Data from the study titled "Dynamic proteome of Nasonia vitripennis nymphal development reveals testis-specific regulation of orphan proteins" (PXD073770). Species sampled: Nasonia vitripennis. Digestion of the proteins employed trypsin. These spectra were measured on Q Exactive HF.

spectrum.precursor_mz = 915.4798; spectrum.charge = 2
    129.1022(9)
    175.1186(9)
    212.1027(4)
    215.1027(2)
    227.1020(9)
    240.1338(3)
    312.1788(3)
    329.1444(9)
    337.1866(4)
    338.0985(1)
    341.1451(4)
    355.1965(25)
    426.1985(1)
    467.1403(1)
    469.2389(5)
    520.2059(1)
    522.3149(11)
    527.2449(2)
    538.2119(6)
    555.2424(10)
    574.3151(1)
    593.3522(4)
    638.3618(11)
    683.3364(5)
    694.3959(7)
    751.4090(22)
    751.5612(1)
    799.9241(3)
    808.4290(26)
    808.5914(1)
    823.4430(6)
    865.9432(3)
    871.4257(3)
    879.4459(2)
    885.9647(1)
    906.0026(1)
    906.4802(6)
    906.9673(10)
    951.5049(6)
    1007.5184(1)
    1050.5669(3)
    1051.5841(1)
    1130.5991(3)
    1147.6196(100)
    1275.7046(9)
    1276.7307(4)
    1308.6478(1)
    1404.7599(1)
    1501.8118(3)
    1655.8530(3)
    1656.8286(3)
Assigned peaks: {"175.1186": "y_1+", "212.1027": "internal NP", "215.1027": "b_2+", "227.1020": "internal PE", "312.1788": "y_2+", "329.1444": "b_3+", "337.1866": "internal PEK-H2O", "341.1451": "internal NPE", "355.1965": "internal PEK", "426.1985": "b_4+", "469.2389": "internal NPEK", "522.3149": "y_4+", "527.2449": "a_5+", "538.2119": "b_5-NH3+", "555.2424": "b_5+", "574.3151": "y_10++", "593.3522": "y_5+", "638.3618": "y_11++", "683.3364": "b_6+", "694.3959": "y_6+", "751.4090": "y_13++", "799.9241": "y_14-NH3++", "808.4290": "y_14++", "823.4430": "y_7+", "865.9432": "y_15++", "879.4459": "b_8+", "906.4802": "prec-H2O++", "906.9673": "prec-NH3++", "951.5049": "y_8+", "1007.5184": "b_9+", "1050.5669": "y_9+", "1130.5991": "y_10-NH3+", "1147.6196": "y_10+", "1275.7046": "y_11+", "1308.6478": "b_12+", "1404.7599": "y_12+", "1501.8118": "y_13+", "1655.8530": "b_15+"}
Proposed peptide: VDNPEKPVQETAPIHR (0.99)
Calculated mass: 1828.9432 Da; Error: +1.0 ppm; Bond coverage: 14 of 15; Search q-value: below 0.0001; Protein: Small ribosomal subunit protein uS10 (A0A7M7GI88); Protein positions: 6-21; Protein's organism: Nasonia vitripennis; Observed mass: 1828.945 Da; Order taken from the database: P13-I14